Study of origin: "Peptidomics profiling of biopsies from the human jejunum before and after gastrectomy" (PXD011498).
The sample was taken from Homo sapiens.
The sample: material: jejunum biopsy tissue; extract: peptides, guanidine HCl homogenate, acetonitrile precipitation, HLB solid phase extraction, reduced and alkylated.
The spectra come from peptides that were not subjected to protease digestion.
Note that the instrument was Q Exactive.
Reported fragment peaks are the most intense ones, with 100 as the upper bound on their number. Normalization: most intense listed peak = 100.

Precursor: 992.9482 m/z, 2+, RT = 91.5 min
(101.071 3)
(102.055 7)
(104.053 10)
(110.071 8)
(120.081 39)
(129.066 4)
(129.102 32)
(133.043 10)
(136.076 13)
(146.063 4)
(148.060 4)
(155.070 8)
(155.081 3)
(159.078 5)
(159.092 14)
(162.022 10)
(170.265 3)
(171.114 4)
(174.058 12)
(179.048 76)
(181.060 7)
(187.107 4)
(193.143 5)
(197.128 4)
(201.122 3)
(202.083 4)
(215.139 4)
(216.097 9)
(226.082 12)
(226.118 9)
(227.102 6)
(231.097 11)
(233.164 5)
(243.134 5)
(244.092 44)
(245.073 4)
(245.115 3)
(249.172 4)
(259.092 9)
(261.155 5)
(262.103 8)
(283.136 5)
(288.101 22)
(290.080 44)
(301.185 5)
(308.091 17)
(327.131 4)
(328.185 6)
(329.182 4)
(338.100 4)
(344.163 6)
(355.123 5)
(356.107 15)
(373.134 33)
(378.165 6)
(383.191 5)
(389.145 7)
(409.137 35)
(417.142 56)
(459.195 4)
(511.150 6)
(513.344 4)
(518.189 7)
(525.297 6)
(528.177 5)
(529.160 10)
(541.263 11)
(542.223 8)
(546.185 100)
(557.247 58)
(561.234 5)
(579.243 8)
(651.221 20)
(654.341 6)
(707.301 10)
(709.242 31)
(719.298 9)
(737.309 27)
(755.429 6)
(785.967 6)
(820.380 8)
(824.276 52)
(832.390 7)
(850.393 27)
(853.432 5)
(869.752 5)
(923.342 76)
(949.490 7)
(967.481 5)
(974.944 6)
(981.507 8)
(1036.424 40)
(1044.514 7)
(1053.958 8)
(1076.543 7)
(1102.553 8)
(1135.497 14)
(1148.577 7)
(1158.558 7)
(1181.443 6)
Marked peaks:
- 179.048: y1
- 308.091: y2
- 409.137: y3
- 579.243: y5
- 737.309: y7
- 850.393: y8
- 174.058: b1
- 288.101: b2
- 417.142: b3
- 546.185: b4
- 709.242: b5
- 824.276: b6
- 923.342: b7
- 1036.424: b8
- 1135.497: b9
- 290.080: y2-H2O
- 561.234: y5-H2O
- 719.298: y7-H2O
- 832.390: y8-H2O
- 528.177: b4-H2O
- 529.160: b4-NH3
- 146.063: a1
- 389.145: a3
- 518.189: a4
- 171.114: int(LG)
- 197.128: int(LT-H2O)
- 215.139: int(LT)
- 216.097: int(GTG)
- 226.082: int(NE-H2O)
- 231.097: int(TE)
- 244.092: int(NE)
- 259.092: int(EE)
- 328.185: int(DVI)
- 329.182: int(LGTG)
- 355.123: int(NEE-H2O)
- 373.134: int(NEE)
- 378.165: int(YDV)
- 102.055: Imm-E
- 104.053: Imm-M
- 133.043: Imm-C(cam)
- 136.076: Imm-Y
First choice: (ac)-MNEEYDVIVLGTGLTEC(cam)
Confidence: near certain
Next best: nothing close
Chemical formula: C84H133N19O32S2; Calculated mass: 1983.8805 Da; Precursor error: +0.7 ppm; Bond coverage: 14 of 16; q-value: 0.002; Protein: Rab GDP dissociation inhibitor beta (GDI2, P50395); Residues: 1-17; Taxon: Homo sapiens; Order not fixed by the main ion series: G11-T12, G13-L14